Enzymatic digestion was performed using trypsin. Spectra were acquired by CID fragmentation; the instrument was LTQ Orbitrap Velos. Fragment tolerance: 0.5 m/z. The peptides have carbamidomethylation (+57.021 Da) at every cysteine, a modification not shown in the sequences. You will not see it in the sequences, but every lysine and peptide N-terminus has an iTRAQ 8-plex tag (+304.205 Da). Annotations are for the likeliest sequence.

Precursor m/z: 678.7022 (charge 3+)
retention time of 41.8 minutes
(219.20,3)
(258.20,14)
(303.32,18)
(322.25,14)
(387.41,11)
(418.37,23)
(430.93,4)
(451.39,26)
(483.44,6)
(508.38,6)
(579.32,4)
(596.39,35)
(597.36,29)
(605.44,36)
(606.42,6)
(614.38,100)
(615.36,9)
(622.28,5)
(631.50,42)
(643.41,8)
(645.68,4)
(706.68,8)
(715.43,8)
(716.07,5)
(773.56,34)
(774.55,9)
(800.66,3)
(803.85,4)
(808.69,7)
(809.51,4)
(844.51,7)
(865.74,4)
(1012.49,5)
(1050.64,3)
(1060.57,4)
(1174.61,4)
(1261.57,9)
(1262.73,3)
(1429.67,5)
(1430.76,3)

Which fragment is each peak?
- y1 +K, 451.39
- y2 +G, 508.38
- y3 +P, 605.44
- y3^2, 303.32
- y5 +PA, 773.56
- y5^2, 387.41
- y6^2 +S, 430.93
- b1 +L, 418.37
- b2^2 +P, 258.20
- b5 +AEE, 844.51
- b7 +SE, 1060.57
- b8 +N, 1174.61
- b9 +S, 1261.57
- b9^2, 631.50
- b11 +PA, 1429.67
- b9-18^2, 622.28
- y3 iso1, 606.42
- y5 iso1, 774.55
- b9 iso1, 1262.73

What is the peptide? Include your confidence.
LPAEESENSPAPGK
How sure: near certain, 99%